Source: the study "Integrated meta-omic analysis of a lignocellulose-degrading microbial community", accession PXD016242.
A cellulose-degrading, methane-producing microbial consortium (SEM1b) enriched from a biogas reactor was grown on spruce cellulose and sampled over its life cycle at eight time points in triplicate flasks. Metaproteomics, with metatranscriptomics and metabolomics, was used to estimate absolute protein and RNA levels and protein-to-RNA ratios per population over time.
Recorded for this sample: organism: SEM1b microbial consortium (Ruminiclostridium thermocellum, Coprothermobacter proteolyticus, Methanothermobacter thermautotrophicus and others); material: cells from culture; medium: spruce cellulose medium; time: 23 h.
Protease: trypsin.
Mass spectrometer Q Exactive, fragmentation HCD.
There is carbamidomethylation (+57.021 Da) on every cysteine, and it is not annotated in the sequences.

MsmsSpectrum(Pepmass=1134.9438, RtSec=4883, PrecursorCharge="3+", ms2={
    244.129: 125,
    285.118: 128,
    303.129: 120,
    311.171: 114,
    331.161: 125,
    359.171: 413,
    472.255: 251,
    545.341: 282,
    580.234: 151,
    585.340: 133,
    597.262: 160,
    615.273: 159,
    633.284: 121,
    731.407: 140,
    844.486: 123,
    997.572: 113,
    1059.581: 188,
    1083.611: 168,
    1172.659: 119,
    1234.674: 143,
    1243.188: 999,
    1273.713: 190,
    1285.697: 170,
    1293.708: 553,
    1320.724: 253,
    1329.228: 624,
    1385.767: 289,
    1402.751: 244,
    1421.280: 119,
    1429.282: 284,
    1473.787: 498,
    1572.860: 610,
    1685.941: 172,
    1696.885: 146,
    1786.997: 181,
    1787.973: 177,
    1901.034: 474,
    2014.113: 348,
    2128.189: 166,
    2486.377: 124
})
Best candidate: SVGSSQSIATPNFIINTIVAETLSQIADRLEK (confidence 0.99)
Theoretical neutral mass: 3401.8042 Da; Intensity explained: 84%; Bond coverage: 20 of 31; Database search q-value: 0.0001; Order not shown by the fragments: S1-G3, S5-Q6, P11-I14, S24-Q25, A27-D28, R29-K32
Fragment annotation:
| m/z | ion |
|---|---|
| 545.341 | y4 |
| 731.407 | y6 |
| 844.486 | y7 |
| 1059.581 | y9 |
| 1172.659 | y10 |
| 1273.713 | y11 |
| 1402.751 | y12 |
| 1473.787 | y13 |
| 1572.860 | y14 |
| 1685.941 | y15 |
| 1786.997 | y16 |
| 1901.034 | y17 |
| 2014.113 | y18 |
| 1243.188 | y22++ |
| 1293.708 | y23++ |
| 1329.228 | y24++ |
| 1385.767 | y25++ |
| 1429.282 | y26++ |
| 244.129 | b3 |
| 331.161 | b4 |
| 633.284 | b7 |
| 1234.674 | y22-NH3++ |
| 1320.724 | y24-NH3++ |
| 615.273 | b7-H2O |
| 285.118 | internal-SSQ-H2O |
| 303.129 | internal-SSQ |
| 359.171 | internal-PNF |
| 472.255 | internal-PNFI |
| 585.340 | internal-PNFII |